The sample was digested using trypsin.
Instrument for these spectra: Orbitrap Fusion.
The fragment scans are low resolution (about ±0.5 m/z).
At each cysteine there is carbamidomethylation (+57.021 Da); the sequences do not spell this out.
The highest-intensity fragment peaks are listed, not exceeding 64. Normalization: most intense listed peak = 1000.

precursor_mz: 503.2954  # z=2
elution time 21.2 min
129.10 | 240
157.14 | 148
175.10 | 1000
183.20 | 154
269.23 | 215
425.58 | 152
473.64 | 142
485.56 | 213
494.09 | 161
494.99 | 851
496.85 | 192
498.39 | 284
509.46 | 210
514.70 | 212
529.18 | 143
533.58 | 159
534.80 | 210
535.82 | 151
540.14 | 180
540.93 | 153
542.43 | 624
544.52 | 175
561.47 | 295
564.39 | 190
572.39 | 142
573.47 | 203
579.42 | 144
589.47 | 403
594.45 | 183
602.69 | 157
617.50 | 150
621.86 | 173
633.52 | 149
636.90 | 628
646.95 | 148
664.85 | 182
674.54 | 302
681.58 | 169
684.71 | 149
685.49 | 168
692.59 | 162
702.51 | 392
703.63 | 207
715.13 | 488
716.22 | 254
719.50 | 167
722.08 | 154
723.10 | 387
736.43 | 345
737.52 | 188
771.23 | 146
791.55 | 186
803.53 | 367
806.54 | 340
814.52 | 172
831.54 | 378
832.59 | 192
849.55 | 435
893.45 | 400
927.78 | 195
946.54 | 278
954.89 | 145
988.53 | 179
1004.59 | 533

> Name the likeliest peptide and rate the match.
RLYGVLER
Match confidence: 99%

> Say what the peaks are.
* 129.10 = a1
* 157.14 = y1-H2O
* 175.10 = y1
* 498.39 = y4-H2O
* 572.39 = b5-NH3
* 573.47 = y5
* 589.47 = b5
* 685.49 = b6-NH3
* 702.51 = b6
* 703.63 = b6 isotope
* 736.43 = y6
* 737.52 = y6 isotope
* 814.52 = b7-NH3
* 831.54 = b7
* 832.59 = b7 isotope
* 849.55 = y7

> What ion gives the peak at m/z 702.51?
The ion b6 gives the peak at m/z 702.51; it corresponds to the first 6 residues (RLYGVL), charge 1+.

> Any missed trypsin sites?
Yes; the enzyme missed 1, after R1.

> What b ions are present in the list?
b5, b6 and b7.

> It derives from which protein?
Small ribosomal subunit protein uS4 (rpsD, P57567), residues 63 to 70.